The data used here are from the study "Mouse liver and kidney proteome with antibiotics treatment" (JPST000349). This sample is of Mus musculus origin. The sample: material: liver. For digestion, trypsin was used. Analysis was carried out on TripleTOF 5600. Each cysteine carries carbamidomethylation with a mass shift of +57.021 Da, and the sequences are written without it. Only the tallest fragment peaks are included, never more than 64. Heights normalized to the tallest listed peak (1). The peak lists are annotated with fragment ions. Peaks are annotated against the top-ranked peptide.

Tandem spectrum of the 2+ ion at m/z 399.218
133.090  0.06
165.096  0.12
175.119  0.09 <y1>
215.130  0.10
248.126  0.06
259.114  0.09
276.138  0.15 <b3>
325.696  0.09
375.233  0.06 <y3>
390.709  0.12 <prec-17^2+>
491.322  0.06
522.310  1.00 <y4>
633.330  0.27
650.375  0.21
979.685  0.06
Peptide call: AGFFSIR, 0.85; or none of these, 0.15
Formula: C38H56N10O9; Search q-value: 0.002; From protein: Uncharacterized protein (Gm10034, Q8C1W0); Protein's organism: Mus musculus; Precursor neutral mass: 796.421 Da; Stretches of unproven order: A1-F3, S5-I6